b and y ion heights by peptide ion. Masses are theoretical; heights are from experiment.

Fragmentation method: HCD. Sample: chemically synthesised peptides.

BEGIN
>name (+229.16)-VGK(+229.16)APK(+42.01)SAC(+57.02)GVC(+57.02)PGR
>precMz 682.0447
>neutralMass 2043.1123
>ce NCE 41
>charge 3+
|#|ProductMz|relative abundance|label|
|:-:|:-:|:-:|:-:|
|1|175.119|92|y(1)|
|2|232.140|7|y(2)|
|3|329.193|100|y(3)|
|4|329.239|64|b(1)|
|5|372.263|67|b(3)++|
|6|386.260|30|b(2)|
|7|407.781|70|b(4)++|
|8|456.308|7|b(5)++|
|9|489.224|47|y(4)|
|10|541.360|74|b(6)++|
|11|584.876|59|b(7)++|
|12|588.292|9|y(5)|
|13|615.790|5|y(11)++|
|14|620.395|31|b(8)++|
|15|645.314|50|y(6)|
|16|700.410|42|b(9)++|
|17|728.921|82|b(10)++|
|18|743.518|27|b(3)|
|19|778.455|31|b(11)++|
|20|805.344|39|y(7)|
|21|814.555|24|b(4)|
|22|858.448|48|y(14)++|
|23|876.381|39|y(8)|
|24|935.508|11|b(14)++|
|25|963.414|61|y(9)|
|26|1133.519|19|y(10)|
|27|1230.572|98|y(11)|
|28|1301.609|34|y(12)|
END

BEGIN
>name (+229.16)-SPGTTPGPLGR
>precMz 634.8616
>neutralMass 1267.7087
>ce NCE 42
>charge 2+
|#|ProductMz|relative abundance|label|
|:-:|:-:|:-:|:-:|
|1|175.119|42|y(1)|
|2|232.140|10|y(2)|
|3|250.153|2|y(5)++|
|4|298.679|2|y(6)++|
|5|317.202|100|b(1)|
|6|345.224|2|y(3)|
|7|442.277|11|y(4)|
|8|471.276|9|b(3)|
|9|476.764|2|y(10)++|
|10|499.299|7|y(5)|
|11|572.324|24|b(4)|
|12|596.352|48|y(6)|
|13|673.372|27|b(5)|
|14|697.399|7|y(7)|
|15|798.447|3|y(8)|
|16|827.446|23|b(7)|
|17|855.468|7|y(9)|
|18|952.521|44|y(10)|
|19|1037.583|1|b(9)|
END

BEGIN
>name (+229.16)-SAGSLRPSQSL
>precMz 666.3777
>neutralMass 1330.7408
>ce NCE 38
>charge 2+
|#|ProductMz|relative abundance|label|
|:-:|:-:|:-:|:-:|
|1|132.102|12|y(1)|
|2|219.134|24|y(2)|
|3|317.202|60|b(1)|
|4|347.193|10|y(3)|
|5|388.239|33|b(2)|
|6|401.243|100|b(6)++|
|7|434.225|5|y(4)|
|8|445.261|19|b(3)|
|9|449.769|5|b(7)++|
|10|493.285|14|b(8)++|
|11|531.277|62|y(5)|
|12|532.293|69|b(4)|
|13|557.314|29|b(9)++|
|14|600.830|48|b(10)++|
|15|645.377|55|b(5)|
|16|687.378|7|y(6)|
|17|800.462|7|y(7)|
|18|801.478|14|b(6)|
|19|887.495|5|y(8)|
|20|944.516|24|y(9)|
|21|985.563|2|b(8)|
|22|1015.553|33|y(10)|
END

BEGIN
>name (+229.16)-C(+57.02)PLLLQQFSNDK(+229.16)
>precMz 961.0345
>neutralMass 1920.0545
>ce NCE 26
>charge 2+
|#|ProductMz|relative abundance|label|
|:-:|:-:|:-:|:-:|
|1|376.276|75|y(1)|
|2|390.201|100|b(1)|
|3|487.254|3|b(2)|
|4|491.303|8|y(2)|
|5|600.338|24|b(3)|
|6|605.346|7|y(3)|
|7|661.369|2|y(9)++|
|8|692.378|18|y(4)|
|9|713.422|44|b(4)|
|10|766.438|41|y(11)++|
|11|826.506|38|b(5)|
|12|839.446|21|y(5)|
|13|954.564|23|b(6)|
|14|967.505|20|y(6)|
|15|1082.623|14|b(7)|
|16|1095.563|37|y(7)|
|17|1208.647|37|y(8)|
|18|1229.691|9|b(8)|
|19|1316.723|4|b(9)|
|20|1321.731|15|y(9)|
|21|1430.766|3|b(10)|
|22|1531.868|62|y(11)|
|23|1545.793|32|b(11)|
END

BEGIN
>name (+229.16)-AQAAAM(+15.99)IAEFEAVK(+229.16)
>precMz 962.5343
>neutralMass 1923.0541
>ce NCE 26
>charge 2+
|#|ProductMz|relative abundance|label|
|:-:|:-:|:-:|:-:|
|1|301.207|26|b(1)|
|2|376.276|100|y(1)|
|3|429.266|33|b(2)|
|4|475.344|22|y(2)|
|5|500.303|30|b(3)|
|6|546.381|45|y(3)|
|7|571.340|40|b(4)|
|8|642.377|34|b(5)|
|9|675.424|21|y(4)|
|10|789.413|21|b(6)|
|11|812.434|5|y(13)++|
|12|822.492|34|y(5)|
|13|902.497|39|b(7)|
|14|951.535|23|y(6)|
|15|973.534|14|b(8)|
|16|1022.572|33|y(7)|
|17|1102.576|18|b(9)|
|18|1135.656|11|y(8)|
|19|1249.645|8|b(10)|
|20|1282.691|8|y(9)|
|21|1353.729|4|y(10)|
|22|1378.687|7|b(11)|
|23|1424.766|9|y(11)|
|24|1548.793|5|b(13)|
END

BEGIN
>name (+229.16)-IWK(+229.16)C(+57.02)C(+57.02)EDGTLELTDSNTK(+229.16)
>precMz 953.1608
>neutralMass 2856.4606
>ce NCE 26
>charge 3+
|#|ProductMz|relative abundance|label|
|:-:|:-:|:-:|:-:|
|1|343.254|15|b(1)|
|2|376.276|9|y(1)|
|3|477.323|14|y(2)|
|4|591.366|13|y(3)|
|5|668.351|9|b(6)++|
|6|678.398|48|y(4)|
|7|725.865|100|b(7)++|
|8|754.376|6|b(8)++|
|9|793.425|23|y(5)|
|10|804.899|24|b(9)++|
|11|861.441|41|b(10)++|
|12|894.473|39|y(6)|
|13|925.963|79|b(11)++|
|14|982.505|31|b(12)++|
|15|1007.557|18|y(7)|
|16|1033.029|20|b(13)++|
|17|1090.542|29|b(14)++|
|18|1134.058|10|b(15)++|
|19|1136.600|13|y(8)|
|20|1258.114|8|y(17)++|
|21|1407.753|14|y(11)|
END

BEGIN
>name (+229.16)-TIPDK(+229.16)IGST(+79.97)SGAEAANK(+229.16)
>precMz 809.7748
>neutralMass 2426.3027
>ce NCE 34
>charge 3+
|#|ProductMz|relative abundance|label|
|:-:|:-:|:-:|:-:|
|1|331.218|83|b(1)|
|2|376.276|57|y(1)|
|3|444.302|100|b(2)|
|4|490.319|39|y(2)|
|5|507.323|32|b(5)++|
|6|561.356|36|y(3)|
|7|563.865|40|b(6)++|
|8|592.376|39|b(7)++|
|9|632.393|46|y(4)|
|10|635.892|22|b(8)++|
|11|656.382|84|b(4)|
|12|761.435|44|y(5)|
|13|798.426|7|b(11)++|
|14|832.473|10|y(6)|
|15|886.471|10|y(13)++|
|16|889.494|23|y(7)|
|17|898.466|6|b(13)++|
|18|933.984|7|b(14)++|
|19|976.526|39|y(8)|
|20|992.511|11|y(15)++|
|21|1013.640|5|b(5)|
|22|1126.724|4|b(6)|
END

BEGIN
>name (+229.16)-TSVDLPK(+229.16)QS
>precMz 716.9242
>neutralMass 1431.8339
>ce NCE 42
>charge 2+
|#|ProductMz|relative abundance|label|
|:-:|:-:|:-:|:-:|
|1|331.218|15|b(1)|
|2|418.250|18|b(2)|
|3|517.318|6|b(3)|
|4|591.366|6|y(3)|
|5|600.374|8|b(7)++|
|6|632.345|100|b(4)|
|7|664.403|6|b(8)++|
|8|688.419|49|y(4)|
|9|745.429|20|b(5)|
|10|801.503|19|y(5)|
|11|842.482|4|b(6)|
|12|916.530|5|y(6)|
|13|1015.599|3|y(7)|
|14|1102.631|3|y(8)|
END

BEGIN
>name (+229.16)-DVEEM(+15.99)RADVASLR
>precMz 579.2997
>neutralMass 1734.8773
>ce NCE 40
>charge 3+
|#|ProductMz|relative abundance|label|
|:-:|:-:|:-:|:-:|
|1|175.119|100|y(1)|
|2|288.203|7|y(2)|
|3|345.197|41|b(1)|
|4|375.235|13|y(3)|
|5|444.266|54|b(2)|
|6|446.272|35|y(4)|
|7|517.774|6|y(9)++|
|8|545.341|89|y(5)|
|9|573.308|81|b(3)|
|10|582.296|2|y(10)++|
|11|596.279|11|b(8)++|
|12|645.813|4|b(9)++|
|13|660.367|33|y(6)|
|14|681.332|4|b(10)++|
|15|696.351|2|y(12)++|
|16|702.351|76|b(4)|
|17|724.848|4|b(11)++|
|18|731.405|46|y(7)|
END

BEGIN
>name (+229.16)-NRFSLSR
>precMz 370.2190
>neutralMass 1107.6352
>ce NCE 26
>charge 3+
|#|ProductMz|relative abundance|label|
|:-:|:-:|:-:|:-:|
|1|175.119|46|y(1)|
|2|188.121|3|y(3)++|
|3|231.637|3|y(4)++|
|4|250.661|58|b(2)++|
|5|262.151|44|y(2)|
|6|305.171|6|y(5)++|
|7|324.195|7|b(3)++|
|8|344.213|20|b(1)|
|9|367.711|22|b(4)++|
|10|375.235|53|y(3)|
|11|383.222|9|y(6)++|
|12|424.253|31|b(5)++|
|13|462.267|100|y(4)|
|14|467.769|63|b(6)++|
|15|609.336|50|y(5)|
END

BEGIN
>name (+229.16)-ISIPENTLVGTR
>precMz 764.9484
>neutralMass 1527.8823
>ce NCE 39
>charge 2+
|#|ProductMz|relative abundance|label|
|:-:|:-:|:-:|:-:|
|1|175.119|32|y(1)|
|2|333.188|9|y(3)|
|3|343.254|58|b(1)|
|4|430.286|100|b(2)|
|5|432.257|5|y(4)|
|6|543.370|65|b(3)|
|7|545.341|6|y(5)|
|8|646.388|6|y(6)|
|9|760.431|24|y(7)|
|10|769.466|16|b(5)|
|11|883.509|10|b(6)|
|12|889.474|5|y(8)|
|13|984.556|12|b(7)|
|14|986.527|100|y(9)|
|15|1097.640|8|b(8)|
|16|1099.611|14|y(10)|
|17|1186.643|68|y(11)|
END

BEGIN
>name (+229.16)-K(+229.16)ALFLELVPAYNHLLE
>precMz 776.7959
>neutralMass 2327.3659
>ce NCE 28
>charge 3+
|#|ProductMz|relative abundance|label|
|:-:|:-:|:-:|:-:|
|1|374.229|1|y(3)|
|2|386.278|5|b(3)++|
|3|459.812|7|b(4)++|
|4|478.745|9|y(8)++|
|5|511.287|5|y(4)|
|6|516.354|10|b(5)++|
|7|580.876|20|b(6)++|
|8|625.330|2|y(5)|
|9|637.418|52|b(7)++|
|10|686.952|100|b(8)++|
|11|770.997|5|b(10)++|
|12|788.394|2|y(6)|
|13|852.529|5|b(11)++|
|14|909.550|20|b(12)++|
|15|956.484|26|y(8)|
|16|978.080|2|b(13)++|
|17|1055.552|3|y(9)|
|18|1168.636|1|y(10)|
|19|1273.828|1|b(7)|
|20|1297.679|1|y(11)|
|21|1372.897|4|b(8)|
END